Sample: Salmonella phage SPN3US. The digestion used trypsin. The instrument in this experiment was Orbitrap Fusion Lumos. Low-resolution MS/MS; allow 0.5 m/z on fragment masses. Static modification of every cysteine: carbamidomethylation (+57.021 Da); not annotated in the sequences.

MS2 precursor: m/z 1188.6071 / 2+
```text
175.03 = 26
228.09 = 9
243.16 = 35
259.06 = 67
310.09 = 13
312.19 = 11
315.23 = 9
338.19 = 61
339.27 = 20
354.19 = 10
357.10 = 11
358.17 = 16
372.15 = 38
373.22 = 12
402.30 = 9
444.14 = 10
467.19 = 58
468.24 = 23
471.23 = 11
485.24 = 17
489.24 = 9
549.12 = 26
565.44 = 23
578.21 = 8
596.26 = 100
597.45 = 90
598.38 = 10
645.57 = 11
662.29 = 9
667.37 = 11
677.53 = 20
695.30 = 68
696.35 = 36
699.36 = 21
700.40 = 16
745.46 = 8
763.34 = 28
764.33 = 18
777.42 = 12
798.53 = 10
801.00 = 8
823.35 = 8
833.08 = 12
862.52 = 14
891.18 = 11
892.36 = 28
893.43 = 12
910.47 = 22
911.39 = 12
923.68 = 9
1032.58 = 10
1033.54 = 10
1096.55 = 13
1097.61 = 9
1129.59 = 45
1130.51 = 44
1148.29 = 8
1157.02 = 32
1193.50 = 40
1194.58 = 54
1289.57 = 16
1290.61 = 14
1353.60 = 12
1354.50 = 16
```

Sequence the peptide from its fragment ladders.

The precursor has m/z 1188.6071 and charge 2+, which gives a neutral mass of 2375.200 Da.

Beginning at water plus a proton (19.018), read the y ions from the C-terminus:
y1 175.03: +156.01 = R
y3 402.30: +227.27 = possibly A + R, or K/Q + V, or L/I + N
y4 549.12: +146.82 = maybe F, or M(+15.99)
y5 662.29: +113.17 = L/I
y6 763.34: +101.05 = T
y7 862.52: +99.18 = V
y9 1096.55: +234.03 = possibly A + Y, or F + S, or H + P, or M(+15.99) + S
y10 1193.50: +96.95 = P
y11 1353.60: +160.10 = C(+57.02)
From: last y ion; to: whole peptide (MH+); difference: 1022.61 = residues left unassigned

b ions: N-terminus first, starting mass one proton (1.007):
b? 338.19: +337.18 = residues left unassigned
b? 467.19: +129.00 = E
b? 596.26: +129.07 = E
b? 695.30: +99.04 = V
b? 823.35: +128.05 = K/Q
b? 910.47: +87.12 = S

The complement of y 1353.60 lies 113.14 from b 910.47: L/I

Sequence with mass gaps: <337.18>EEV(K/Q)SLCP<234.03>VTL<146.82><227.27>R. Any L could be I.

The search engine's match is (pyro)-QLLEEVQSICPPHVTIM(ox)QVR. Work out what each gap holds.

The gap of 337.18 is (pyro)-QLL, calculated 337.200.
The gap of 234.03 is PH, calculated 234.112.
The gap of 146.82 is M(ox), calculated 147.035.
The gap of 227.27 is QV, calculated 227.127.
Calculated mass 2375.198 Da; observed 2375.200 Da.

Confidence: 0.99
What each peak is:
| m/z | ion |
|---|---|
| 175.03 | y_1+ |
| 310.09 | a_3+ |
| 338.19 | b_3+ |
| 402.30 | y_3+ |
| 467.19 | b_4+ |
| 468.24 | b_4+ isotope |
| 549.12 | y_4+ |
| 578.21 | b_5-H2O+ |
| 596.26 | b_5+ |
| 662.29 | y_5+ |
| 667.37 | a_6+ |
| 677.53 | y_11++ |
| 695.30 | b_6+ |
| 696.35 | b_6+ isotope |
| 745.46 | y_6-H2O+ |
| 763.34 | y_6+ |
| 764.33 | y_6+ isotope |
| 777.42 | y_13++ |
| 823.35 | b_7+ |
| 862.52 | y_7+ |
| 891.18 | y_15++ |
| 892.36 | b_8-H2O+ |
| 910.47 | b_8+ |
| 911.39 | b_8+ isotope |
| 1096.55 | y_9+ |
| 1097.61 | y_9+ isotope |
| 1193.50 | y_10+ |
| 1353.60 | y_11+ |